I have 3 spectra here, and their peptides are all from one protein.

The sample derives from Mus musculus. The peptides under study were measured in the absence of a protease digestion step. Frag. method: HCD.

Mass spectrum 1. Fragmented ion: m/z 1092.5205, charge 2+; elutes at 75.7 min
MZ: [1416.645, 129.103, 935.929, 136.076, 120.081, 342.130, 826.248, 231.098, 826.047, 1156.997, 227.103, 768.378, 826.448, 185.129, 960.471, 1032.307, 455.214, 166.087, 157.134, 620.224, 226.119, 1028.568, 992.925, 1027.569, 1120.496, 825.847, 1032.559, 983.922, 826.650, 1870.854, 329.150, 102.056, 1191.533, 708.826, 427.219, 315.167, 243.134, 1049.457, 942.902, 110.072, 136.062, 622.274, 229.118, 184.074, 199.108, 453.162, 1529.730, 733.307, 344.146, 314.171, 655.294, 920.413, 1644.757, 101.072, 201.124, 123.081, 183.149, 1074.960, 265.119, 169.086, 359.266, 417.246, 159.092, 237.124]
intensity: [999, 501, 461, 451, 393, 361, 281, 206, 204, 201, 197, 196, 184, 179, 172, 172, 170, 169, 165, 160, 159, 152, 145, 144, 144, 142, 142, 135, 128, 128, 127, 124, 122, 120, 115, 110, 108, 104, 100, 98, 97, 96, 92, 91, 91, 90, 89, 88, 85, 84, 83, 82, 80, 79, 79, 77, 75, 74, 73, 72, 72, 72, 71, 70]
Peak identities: [(417.246, "y3"), (920.413, "y7"), (1049.457, "y8"), (1120.496, "y9"), (1191.533, "y10"), (1416.645, "y12"), (708.826, "y12++"), (1529.730, "y13"), (1644.757, "y14"), (1870.854, "y16"), (935.929, "y16++"), (185.129, "b2"), (314.171, "b3"), (655.294, "b6"), (768.378, "b7"), (243.134, "y2-H2O"), (157.134, "a2"), (342.130, "PED internal"), (455.214, "PEDL internal"), (101.072, "Q immonium"), (102.056, "E immonium")]
Candidates:
* ALEPEDLPQAAEQDEMRLE: high

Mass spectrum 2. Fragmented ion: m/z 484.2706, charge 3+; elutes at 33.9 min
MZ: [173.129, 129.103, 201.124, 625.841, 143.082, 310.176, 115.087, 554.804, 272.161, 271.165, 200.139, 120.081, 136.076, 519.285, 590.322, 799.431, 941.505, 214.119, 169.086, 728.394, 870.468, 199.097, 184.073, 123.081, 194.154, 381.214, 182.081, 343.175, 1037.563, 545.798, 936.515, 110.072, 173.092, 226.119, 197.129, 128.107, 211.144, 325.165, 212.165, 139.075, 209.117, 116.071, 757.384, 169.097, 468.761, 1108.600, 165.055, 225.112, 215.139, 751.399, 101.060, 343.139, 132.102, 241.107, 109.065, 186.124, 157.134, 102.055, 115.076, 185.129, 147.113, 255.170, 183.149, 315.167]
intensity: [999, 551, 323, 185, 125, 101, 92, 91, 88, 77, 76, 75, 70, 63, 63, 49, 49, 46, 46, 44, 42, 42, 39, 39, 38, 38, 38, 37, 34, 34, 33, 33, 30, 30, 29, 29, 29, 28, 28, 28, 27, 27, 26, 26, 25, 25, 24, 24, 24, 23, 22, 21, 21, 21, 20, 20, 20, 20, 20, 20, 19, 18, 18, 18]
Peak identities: [(182.081, "y1"), (310.176, "y2"), (381.214, "y3"), (751.399, "y6"), (936.515, "y8"), (468.761, "y8++"), (1037.563, "y9"), (519.285, "y9++"), (1108.600, "y10"), (554.804, "y10++"), (590.322, "y11++"), (625.841, "y12++"), (201.124, "b2"), (272.161, "b3"), (545.798, "y10-H2O++"), (173.129, "a2"), (115.087, "AA-CO internal"), (143.082, "AA internal"), (157.134, "LA-CO internal"), (173.092, "AT internal"), (185.129, "LA internal"), (186.124, "GK internal"), (200.139, "AK internal"), (214.119, "AAA internal"), (315.167, "AAAT internal"), (102.055, "E immonium"), (136.076, "Y immonium")]
Candidates:
* SLAAATGKQELAKY: high

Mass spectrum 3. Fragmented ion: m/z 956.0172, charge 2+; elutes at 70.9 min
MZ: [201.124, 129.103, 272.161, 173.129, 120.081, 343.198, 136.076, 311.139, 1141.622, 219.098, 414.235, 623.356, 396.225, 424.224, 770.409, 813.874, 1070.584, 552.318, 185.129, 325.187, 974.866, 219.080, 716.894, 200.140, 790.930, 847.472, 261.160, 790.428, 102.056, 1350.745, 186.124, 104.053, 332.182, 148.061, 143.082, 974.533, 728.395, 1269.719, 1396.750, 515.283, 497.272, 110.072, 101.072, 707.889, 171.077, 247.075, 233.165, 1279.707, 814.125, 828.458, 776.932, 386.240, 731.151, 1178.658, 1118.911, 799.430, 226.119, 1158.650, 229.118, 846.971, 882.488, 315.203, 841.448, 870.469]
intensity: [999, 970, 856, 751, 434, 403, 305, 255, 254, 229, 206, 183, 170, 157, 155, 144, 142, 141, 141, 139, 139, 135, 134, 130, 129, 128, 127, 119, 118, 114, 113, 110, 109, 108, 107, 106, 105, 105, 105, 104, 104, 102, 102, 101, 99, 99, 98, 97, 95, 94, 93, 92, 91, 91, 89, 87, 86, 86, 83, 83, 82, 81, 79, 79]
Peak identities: [(148.061, "y1"), (219.098, "y2"), (332.182, "y3"), (770.409, "y6"), (841.448, "y7"), (1396.750, "y12"), (201.124, "b2"), (272.161, "b3"), (343.198, "b4"), (414.235, "b5"), (515.283, "b6"), (828.458, "b9"), (1070.584, "b11"), (1141.622, "b12"), (1269.719, "b13"), (716.894, "b14++"), (790.428, "b15++"), (846.971, "b16++"), (882.488, "b17++"), (325.187, "b4-H2O"), (396.225, "b5-H2O"), (497.272, "b6-H2O"), (707.889, "b14-H2O++"), (173.129, "a2"), (315.203, "a4"), (386.240, "a5"), (143.082, "AA internal"), (185.129, "LA internal"), (186.124, "GK internal"), (200.140, "AK internal"), (233.165, "FL-CO internal"), (261.160, "FL internal"), (311.139, "YF internal"), (424.224, "YFL internal"), (552.318, "KYFL internal"), (101.072, "Q immonium"), (102.056, "E immonium"), (120.081, "F immonium"), (136.076, "Y immonium"), (790.930, "b15++ M+1"), (847.472, "b16++ M+1")]
Candidates:
* SLAAATGKQELAKYFLAE: high

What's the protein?
Somatostatin (Sst, P60041).

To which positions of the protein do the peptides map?
SLAAATGKQELAKY (38-51), SLAAATGKQELAKYFLAE (38-55), ALEPEDLPQAAEQDEMRLE (67-85).

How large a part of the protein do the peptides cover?
The coverage comes to 37 of 116 residues, or 32%.